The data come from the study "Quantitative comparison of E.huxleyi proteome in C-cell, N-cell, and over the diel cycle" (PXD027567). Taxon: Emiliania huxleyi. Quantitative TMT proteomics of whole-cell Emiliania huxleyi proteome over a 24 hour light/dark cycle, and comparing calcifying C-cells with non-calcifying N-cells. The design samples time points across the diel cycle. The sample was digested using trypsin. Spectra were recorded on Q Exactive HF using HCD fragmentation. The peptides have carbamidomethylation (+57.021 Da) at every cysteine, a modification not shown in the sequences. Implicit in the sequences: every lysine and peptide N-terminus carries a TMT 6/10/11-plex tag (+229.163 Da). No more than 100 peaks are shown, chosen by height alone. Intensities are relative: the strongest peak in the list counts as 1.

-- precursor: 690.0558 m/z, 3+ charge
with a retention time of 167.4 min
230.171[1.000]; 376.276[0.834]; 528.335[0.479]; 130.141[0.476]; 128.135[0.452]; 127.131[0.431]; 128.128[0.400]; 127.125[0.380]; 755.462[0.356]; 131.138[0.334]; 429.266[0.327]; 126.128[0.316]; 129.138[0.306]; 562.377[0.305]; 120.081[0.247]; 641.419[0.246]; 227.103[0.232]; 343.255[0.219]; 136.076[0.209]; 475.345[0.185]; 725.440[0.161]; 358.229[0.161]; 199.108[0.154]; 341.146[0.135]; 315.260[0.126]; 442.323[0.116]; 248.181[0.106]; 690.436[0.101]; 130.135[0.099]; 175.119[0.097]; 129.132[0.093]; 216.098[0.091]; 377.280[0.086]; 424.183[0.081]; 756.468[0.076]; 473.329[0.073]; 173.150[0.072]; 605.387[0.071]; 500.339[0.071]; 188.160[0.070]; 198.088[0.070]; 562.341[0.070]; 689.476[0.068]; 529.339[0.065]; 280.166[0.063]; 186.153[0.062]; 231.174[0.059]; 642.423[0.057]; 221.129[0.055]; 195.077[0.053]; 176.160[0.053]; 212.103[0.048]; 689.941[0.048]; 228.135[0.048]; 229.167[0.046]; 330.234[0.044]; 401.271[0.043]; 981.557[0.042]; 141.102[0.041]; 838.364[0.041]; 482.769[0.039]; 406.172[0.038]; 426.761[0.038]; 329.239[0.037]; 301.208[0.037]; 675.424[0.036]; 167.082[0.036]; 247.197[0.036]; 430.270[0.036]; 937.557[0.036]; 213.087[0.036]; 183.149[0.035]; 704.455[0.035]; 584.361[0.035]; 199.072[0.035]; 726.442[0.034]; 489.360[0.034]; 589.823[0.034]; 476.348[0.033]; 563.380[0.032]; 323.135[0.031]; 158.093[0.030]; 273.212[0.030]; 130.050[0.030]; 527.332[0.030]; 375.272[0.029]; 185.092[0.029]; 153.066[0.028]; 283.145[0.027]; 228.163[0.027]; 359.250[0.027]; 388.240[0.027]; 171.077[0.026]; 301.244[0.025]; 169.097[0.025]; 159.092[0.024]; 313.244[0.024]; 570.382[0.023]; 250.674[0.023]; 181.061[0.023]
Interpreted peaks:
376.276  y1 +K
475.345  y2 +V
562.377  y3 +S
725.440  y4 +Y
358.229  b1 +Q
429.266  b2 +A
528.335  b3 +V
641.419  b4 +I
755.462  b5 +N
981.557  b7 +PE
359.250  y1-NH3
330.234  a1
401.271  a2
500.339  a3
198.088  NT-H2O internal
199.108  PE-CO internal
212.103  NP internal
216.098  NT internal
227.103  PE internal
228.135  IN internal
323.135  NPE-H2O internal
341.146  NPE internal
120.081  Imm-F
136.076  Imm-Y
230.171  intact tag
126.128  tag reporter
127.125  tag reporter
127.131  tag reporter
128.128  tag reporter
128.135  tag reporter
129.132  tag reporter
129.138  tag reporter
130.135  tag reporter
130.141  tag reporter
131.138  tag reporter
231.174  intact tag 13C
377.280  y1 13C
430.270  b2 13C
476.348  y2 13C
529.339  b3 13C
563.380  y3 13C
642.423  b4 13C
726.442  y4 13C
756.468  b5 13C
Proposed peptide: QAVINPENTFYSVK (99%)
Mods: only the fixed ones | Elemental formula: C89[13C]8H152N20[15N]2O27 | Calculated mass: 2067.1406 Da | Intensity explained: 77% | Bonds covered: 10 of 13 | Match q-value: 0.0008 | Protein: Chaperone protein dnaK (dnaK, Q4G366) | Residues: 57-70 | Protein's organism: Emiliania huxleyi
Apparently also in the isolation window: IVYVLGEK, 2+, precursor 689.94. Ions: b2 442.323, y3 562.341, b3 605.387, y4 675.424, b4 704.455, y6 937.557